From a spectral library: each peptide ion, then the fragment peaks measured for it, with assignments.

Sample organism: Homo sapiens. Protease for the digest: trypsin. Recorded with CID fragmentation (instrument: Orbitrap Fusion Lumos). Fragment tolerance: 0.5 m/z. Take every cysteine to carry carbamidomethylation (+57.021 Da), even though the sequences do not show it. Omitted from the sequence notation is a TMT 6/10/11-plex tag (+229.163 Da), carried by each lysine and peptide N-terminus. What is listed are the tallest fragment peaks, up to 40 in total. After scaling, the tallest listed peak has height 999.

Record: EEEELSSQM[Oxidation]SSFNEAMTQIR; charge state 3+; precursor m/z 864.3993
517.32 951 y4
518.26 226 y4 M+1
617.30 168 b3
648.31 415 y5
655.07 631
698.49 171 b10^2
719.38 456 y6
720.33 190 y6 M+1
724.00 259
733.07 248 b11-H2O^2
746.32 465 b4
747.34 209 b4 M+1
806.97 195
814.65 159
823.58 188 y14^2
831.41 218 y7-NH3 or a5
843.49 444
846.85 250
848.47 270 y7
852.83 406
937.22 875 b14^2
946.46 453 b6
947.50 170 b6 M+1
962.47 356 y8
963.56 424 b15-H2O^2
964.41 203
972.82 751 b15^2
1029.49 165
1038.24 451 b16^2
1088.79 235 b17^2
1109.53 304 y9
1110.52 194 y9 M+1
1143.74 338 b18-H2O^2
1152.94 160 b18^2
1161.59 195 b8
1162.52 187
1200.55 208
1209.48 999 b19^2
1210.19 288
1309.53 200
Estimated confidence: 99%

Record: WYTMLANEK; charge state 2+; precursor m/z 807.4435
230.13 163
376.27 502 y1
388.23 152 a1
416.27 512 b1
473.34 195
505.35 183 y2
579.29 437 b2
619.38 506 y3
680.37 541 b3
688.42 160
690.40 773 y4
717.88 179
722.79 166
728.60 146
731.35 366
776.41 243
780.85 336
783.46 161 a4
784.78 162
785.45 259 y5-H2O
798.72 590 precursor-H2O^2
811.40 266 b4
885.14 147
919.02 240
924.51 574 b5
934.53 444 y6
937.61 151
987.36 188
995.50 429 b6
1035.53 790 y7
1109.56 214 b7
1135.85 246
1198.62 999 y8
1238.60 458 b8
1384.72 393
1455.72 481
1456.72 622
1457.70 214
1458.70 375
1459.66 431
Estimated confidence: 99%